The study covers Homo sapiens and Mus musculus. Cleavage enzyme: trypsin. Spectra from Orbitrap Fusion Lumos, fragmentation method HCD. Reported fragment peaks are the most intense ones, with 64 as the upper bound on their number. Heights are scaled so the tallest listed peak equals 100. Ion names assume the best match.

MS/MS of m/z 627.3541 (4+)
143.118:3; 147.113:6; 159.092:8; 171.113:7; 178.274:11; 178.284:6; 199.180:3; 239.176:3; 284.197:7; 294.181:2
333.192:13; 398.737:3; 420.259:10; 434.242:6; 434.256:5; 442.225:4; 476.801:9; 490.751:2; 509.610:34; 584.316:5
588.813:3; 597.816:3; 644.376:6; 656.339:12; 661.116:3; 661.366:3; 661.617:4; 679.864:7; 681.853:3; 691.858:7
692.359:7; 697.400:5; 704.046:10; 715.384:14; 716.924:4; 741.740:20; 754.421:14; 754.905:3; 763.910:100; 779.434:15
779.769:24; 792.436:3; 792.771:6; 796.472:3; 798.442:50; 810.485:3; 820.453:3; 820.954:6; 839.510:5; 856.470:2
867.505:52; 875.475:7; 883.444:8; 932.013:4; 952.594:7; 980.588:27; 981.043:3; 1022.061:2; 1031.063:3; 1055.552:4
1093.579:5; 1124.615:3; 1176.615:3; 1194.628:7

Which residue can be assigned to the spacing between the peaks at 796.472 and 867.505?
They sit 71.033 apart, and that matches alanine (A) (residue mass 71.037).

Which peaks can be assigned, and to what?
147.113 → y1 +K
333.192 → y2 +W
434.242 → y3 +T
644.376 → y5 +PL
1055.552 → y9
679.864 → y11^2 +FR
715.384 → y12^2 +A
763.910 → y13^2 +P
509.610 → y13^3
820.453 → y14^2 +L
704.046 → y18^3
741.740 → y19^3 +I
779.434 → y20^3 +L
798.442 → y21^3 +G
171.113 → b2 +LG
284.197 → b3 +L
796.472 → b7
398.737 → b7^2
867.505 → b8 +A
434.256 → b8^2
980.588 → b9 +L
932.013 → b17^2
1194.628 → y10-NH3
597.816 → y10-NH3^2
754.905 → y13-H2O^2
143.118 → a2
839.510 → a8
952.594 → a9
159.092 → imm W
779.769 → y20^3 13C
820.954 → y14^2 13C

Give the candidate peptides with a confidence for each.
LGLINREALPAFRPEANPLTWK
Chance of being right: 0.99